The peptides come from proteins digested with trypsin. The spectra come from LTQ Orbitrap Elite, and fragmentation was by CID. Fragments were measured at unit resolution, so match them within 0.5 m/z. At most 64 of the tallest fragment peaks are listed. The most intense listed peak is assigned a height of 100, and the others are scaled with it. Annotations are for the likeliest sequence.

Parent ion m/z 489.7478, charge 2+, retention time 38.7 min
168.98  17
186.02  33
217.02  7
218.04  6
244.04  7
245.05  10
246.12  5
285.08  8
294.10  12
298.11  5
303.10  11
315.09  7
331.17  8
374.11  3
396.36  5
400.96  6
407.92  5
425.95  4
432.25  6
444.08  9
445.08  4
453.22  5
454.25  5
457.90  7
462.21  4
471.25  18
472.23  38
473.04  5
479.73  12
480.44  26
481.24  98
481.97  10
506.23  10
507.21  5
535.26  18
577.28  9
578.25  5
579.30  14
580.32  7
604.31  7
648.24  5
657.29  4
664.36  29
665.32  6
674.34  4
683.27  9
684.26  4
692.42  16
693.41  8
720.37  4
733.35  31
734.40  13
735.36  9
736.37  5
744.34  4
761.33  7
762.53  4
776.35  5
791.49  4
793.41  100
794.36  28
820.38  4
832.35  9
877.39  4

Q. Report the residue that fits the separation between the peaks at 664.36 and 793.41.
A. They sit 129.05 apart, and that matches glutamate (E) (residue mass 129.04).

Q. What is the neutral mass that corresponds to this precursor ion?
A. Applying (m/z − 1.00728) × 2 yields 977.481 Da.

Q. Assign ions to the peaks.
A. 331.17 y3 +IAK, 535.26 y5 +GF, 664.36 y6 +E, 793.41 y7 +E, 186.02 b2 +GQ, 315.09 b3 +E, 444.08 b4 +E, 648.24 b6 +GF, 761.33 b7 +I, 832.35 b8 +A, 776.35 y7-NH3, 168.98 b2-NH3, 298.11 b3-NH3, 744.34 b7-NH3, 733.35 a7, 445.08 b4 iso1, 665.32 y6 iso1, 794.36 y7 iso1

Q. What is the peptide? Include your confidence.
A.
* GQEEGFIAK [confident]

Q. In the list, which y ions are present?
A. y3, y5, y6 and y7.

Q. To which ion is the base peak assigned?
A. At m/z 793.41 the ion is y7, which denotes the last 7 residues (EEGFIAK), charge 1+.

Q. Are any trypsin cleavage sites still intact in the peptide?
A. No missed cleavages.